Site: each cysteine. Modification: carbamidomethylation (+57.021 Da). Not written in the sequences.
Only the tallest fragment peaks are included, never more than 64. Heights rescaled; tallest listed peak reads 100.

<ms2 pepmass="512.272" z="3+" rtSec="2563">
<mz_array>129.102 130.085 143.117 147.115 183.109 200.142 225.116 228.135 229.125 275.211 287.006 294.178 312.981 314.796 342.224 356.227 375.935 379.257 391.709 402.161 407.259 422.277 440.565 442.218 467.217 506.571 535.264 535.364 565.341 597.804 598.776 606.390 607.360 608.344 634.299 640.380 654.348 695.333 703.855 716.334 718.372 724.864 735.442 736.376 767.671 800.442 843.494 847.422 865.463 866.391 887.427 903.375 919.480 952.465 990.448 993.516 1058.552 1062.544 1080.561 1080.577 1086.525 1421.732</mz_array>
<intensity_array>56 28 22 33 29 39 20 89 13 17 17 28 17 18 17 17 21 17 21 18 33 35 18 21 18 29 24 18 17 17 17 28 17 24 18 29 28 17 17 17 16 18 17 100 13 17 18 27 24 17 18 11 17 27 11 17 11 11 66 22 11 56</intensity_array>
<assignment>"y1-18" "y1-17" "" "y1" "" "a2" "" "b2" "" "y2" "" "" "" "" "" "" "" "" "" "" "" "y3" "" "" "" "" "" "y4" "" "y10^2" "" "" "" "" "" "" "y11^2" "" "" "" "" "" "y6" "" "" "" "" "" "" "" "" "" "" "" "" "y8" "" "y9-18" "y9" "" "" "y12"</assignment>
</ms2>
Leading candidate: INLNSEEEALFKK
Chance of being right: 99%
Modifications: none; Molecular formula: C68H111N17O23; Calculated monoisotopic mass: 1533.8039 Da; Neutral mass: 1533.794 Da

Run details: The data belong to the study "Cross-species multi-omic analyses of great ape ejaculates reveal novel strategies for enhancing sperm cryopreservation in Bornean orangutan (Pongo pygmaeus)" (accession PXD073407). Species listed for the study: Pan troglodytes and Pongo pygmaeus. The sample: material: seminal plasma. Enzymatic digestion was performed using trypsin. Which instrument? Orbitrap Fusion.